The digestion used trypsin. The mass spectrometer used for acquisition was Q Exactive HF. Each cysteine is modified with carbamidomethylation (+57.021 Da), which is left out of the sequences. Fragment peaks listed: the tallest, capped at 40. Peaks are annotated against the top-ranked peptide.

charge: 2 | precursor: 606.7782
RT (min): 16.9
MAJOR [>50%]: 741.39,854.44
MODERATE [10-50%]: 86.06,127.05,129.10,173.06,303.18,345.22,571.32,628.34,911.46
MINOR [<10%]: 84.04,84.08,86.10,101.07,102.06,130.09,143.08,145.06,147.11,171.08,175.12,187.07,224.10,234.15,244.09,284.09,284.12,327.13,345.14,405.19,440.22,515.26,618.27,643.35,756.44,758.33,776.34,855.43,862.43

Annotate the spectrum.
175.12 (y1 +R), 345.22 (y3 +GL), 571.32 (y5 +PE), 628.34 (y6 +G), 741.39 (y7 +P(ox)), 854.44 (y8 +P(ox)), 911.46 (y9 +G), 173.06 (b2 +GD), 284.09 (b3-H2O), 145.06 (a2), 143.08 (internal GP(ox)-CO), 171.08 (internal GP(ox)), 187.07 (internal EG), 284.12 (internal GP(ox)P(ox)), 84.04 (imm. E-H2O), 86.10 (imm. L/I), 102.06 (imm. E)

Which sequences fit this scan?
GDEGP(ox)P(ox)GPEGLR
Certainty: strong, 90%

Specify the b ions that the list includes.
b2.

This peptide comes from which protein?
Collagen alpha-1(VI) chain (Col6a1, Q04857), residues 478 to 489.